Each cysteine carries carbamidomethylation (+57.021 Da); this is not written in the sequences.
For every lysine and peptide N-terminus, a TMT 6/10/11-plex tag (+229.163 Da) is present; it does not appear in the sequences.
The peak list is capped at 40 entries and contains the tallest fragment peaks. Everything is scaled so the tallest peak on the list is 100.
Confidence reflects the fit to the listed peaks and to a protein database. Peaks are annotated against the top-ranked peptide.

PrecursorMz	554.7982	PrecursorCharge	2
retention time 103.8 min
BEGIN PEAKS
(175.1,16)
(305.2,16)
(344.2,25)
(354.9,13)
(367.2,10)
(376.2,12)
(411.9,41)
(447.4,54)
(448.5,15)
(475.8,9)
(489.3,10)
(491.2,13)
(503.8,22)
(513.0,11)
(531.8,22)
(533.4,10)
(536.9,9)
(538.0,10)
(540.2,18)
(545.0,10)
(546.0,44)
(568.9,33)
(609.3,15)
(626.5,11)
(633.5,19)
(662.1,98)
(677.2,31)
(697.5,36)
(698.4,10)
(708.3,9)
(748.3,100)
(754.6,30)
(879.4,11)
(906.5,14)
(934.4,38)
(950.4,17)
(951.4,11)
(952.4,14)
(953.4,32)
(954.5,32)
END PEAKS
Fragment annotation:
- y1 +R, 175.1
- y6++, 411.9
- b2 +GG, 344.2
- b3 +F, 491.2
- b4 +W, 677.2
- b5 +A, 748.3
- b6 +W, 934.4
- precursor-H2O++, 546.0
Peptide matches:
  GGFWAWR, secure
Theoretical neutral mass: 1107.5817 Da
Error: +0.1 ppm
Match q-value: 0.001
Source protein: Leucine-rich repeat and WD repeat-containing protein 1 (PAPYR_3887, A0ABQ8UNY5)
Organism: Paratrimastix pyriformis
Neutral mass: 1107.582 Da

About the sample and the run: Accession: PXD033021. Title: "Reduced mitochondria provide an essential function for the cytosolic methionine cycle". The specimen is from Paratrimastix pyriformis. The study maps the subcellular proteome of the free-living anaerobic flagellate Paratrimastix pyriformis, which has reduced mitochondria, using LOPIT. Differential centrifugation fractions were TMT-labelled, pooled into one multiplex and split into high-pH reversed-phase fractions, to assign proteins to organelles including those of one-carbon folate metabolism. Experimental condition: material: cells; tmt channels: differential centrifugation subcellular fractions (LOPIT). The peptides come from proteins digested with trypsin. Instrument: Orbitrap Fusion; fragmentation: CID. The fragment scans are low resolution (about ±0.5 m/z).